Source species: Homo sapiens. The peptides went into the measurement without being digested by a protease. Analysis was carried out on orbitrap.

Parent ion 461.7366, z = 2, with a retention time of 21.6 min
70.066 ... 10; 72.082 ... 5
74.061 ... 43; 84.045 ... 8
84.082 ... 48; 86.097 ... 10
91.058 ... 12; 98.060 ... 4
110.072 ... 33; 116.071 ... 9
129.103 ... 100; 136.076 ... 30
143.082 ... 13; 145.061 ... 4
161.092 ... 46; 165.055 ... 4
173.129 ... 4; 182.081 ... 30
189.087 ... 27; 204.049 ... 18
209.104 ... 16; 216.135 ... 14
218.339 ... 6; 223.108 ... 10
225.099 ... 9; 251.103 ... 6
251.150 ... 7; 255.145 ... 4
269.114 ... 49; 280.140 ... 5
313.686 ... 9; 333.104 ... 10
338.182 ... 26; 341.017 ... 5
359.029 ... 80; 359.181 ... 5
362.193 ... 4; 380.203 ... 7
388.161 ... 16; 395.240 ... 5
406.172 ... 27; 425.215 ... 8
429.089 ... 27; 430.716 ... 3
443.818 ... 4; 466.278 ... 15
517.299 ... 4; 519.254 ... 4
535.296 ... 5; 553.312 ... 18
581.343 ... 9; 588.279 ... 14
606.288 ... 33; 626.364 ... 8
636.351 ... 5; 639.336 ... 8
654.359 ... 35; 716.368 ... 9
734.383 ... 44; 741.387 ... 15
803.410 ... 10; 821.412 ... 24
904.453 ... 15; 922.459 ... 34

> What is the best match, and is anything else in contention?
TSKSLHSY
Confidence: 99%

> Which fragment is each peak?
- a1, 74.061
- imm(K-17), 84.082
- imm(L/I), 86.097
- imm(H), 110.072
- imm(Y), 136.076
- a2, 161.092
- y1, 182.081
- b2, 189.087
- internal SK, 216.135
- internal HS, 225.099
- y2-18, 251.103
- internal LH, 251.150
- y2, 269.114
- internal SLH, 338.182
- y6-17^2, 359.181
- b7-18^2, 362.193
- y3-18, 388.161
- y3, 406.172
- internal SLHS, 425.215
- internal KSLH, 466.278
- b5, 517.299
- y4, 519.254
- y5-18, 588.279
- y5, 606.288
- a6, 626.364
- b6-18, 636.351
- b6, 654.359
- y6-18, 716.368
- y6, 734.383
- b7, 741.387
- y7-18, 803.410
- y7, 821.412
- parent, 922.459

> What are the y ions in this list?
y1, y2, y3, y4, y5, y6 and y7.

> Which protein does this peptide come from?
HMG box-containing protein 1 (HBP1, O60381), residues 142 to 149.